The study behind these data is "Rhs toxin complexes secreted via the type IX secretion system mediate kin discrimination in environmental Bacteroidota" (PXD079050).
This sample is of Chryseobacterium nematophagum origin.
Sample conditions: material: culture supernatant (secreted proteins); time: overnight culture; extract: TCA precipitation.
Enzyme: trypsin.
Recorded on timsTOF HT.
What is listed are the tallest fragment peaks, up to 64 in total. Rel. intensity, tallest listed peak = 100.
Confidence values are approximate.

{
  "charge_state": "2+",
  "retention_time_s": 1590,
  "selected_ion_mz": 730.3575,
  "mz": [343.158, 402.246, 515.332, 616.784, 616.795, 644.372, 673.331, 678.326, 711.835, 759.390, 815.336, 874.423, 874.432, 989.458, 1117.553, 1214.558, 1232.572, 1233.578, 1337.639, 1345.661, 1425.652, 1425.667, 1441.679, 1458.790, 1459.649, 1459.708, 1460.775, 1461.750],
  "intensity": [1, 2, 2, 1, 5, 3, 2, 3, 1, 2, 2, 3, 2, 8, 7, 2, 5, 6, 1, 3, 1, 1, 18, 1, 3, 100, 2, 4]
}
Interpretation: NLDKDDDEILNR - 99%
Modified residues: none; Chemical formula: C59H98N18O25; Monoisotopic mass: 1458.6951 Da; Error: +3.7 ppm; Measured neutral mass: 1458.700 Da; Stretches of unproven order: L10-R12
Ion assignments: b3 343.158 | y3 402.246 | y4 515.332 | y10++ 616.795 | y5 644.372 | y11++ 673.331 | y6 759.390 | y7 874.423 | y8 989.458 | y9 1117.553 | y10-H2O 1214.558 | y10 1232.572 | y10 13C 1233.578 | y11 1345.661 | parent 1459.708